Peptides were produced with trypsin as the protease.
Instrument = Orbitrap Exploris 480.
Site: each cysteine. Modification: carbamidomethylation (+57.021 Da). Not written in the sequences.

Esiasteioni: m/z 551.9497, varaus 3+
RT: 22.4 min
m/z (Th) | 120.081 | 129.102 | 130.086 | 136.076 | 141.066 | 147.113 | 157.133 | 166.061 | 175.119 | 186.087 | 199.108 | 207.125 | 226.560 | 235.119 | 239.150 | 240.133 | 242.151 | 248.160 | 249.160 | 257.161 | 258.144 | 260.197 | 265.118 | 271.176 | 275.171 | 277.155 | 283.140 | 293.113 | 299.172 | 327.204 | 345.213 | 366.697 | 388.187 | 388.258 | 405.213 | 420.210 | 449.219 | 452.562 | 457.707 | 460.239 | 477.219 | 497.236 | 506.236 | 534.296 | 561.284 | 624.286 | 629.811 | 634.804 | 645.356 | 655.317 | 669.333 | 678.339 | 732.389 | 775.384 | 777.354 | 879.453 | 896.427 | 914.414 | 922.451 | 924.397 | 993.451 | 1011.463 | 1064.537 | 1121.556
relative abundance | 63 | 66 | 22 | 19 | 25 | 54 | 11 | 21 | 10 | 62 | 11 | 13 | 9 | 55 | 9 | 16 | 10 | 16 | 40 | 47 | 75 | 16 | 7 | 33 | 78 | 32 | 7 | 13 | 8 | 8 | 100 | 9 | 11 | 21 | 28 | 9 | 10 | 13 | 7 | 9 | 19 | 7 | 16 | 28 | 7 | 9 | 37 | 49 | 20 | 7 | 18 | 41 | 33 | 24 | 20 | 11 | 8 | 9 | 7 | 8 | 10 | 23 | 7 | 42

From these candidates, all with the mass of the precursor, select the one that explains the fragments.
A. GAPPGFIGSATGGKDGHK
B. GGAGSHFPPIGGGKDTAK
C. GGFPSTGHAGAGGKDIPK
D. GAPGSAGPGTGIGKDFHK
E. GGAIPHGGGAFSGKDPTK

Answer: E
How many b and y ions match? 1 for A, 2 for B, 1 for C, 2 for D and 18 for E.

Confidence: 0.99
Peak assignments: [(120.081, "immonium F"), (129.102, "y1-H2O"), (130.086, "y1-NH3"), (147.113, "y1"), (186.087, "b3"), (199.108, "int PT"), (207.125, "int PH-CO"), (235.119, "int PH"), (242.151, "int GAI"), (248.160, "y2"), (271.176, "a4"), (299.172, "b4"), (327.204, "y3-H2O"), (345.213, "y3"), (366.697, "y7++"), (460.239, "y4"), (477.219, "int PHGGGA"), (561.284, "y12++"), (629.811, "y13++"), (645.356, "y6"), (655.317, "b15++"), (669.333, "y14-H2O++"), (678.339, "y14++"), (732.389, "y7"), (775.384, "b10"), (879.453, "y8"), (922.451, "b11"), (1064.537, "y11"), (1121.556, "y12")]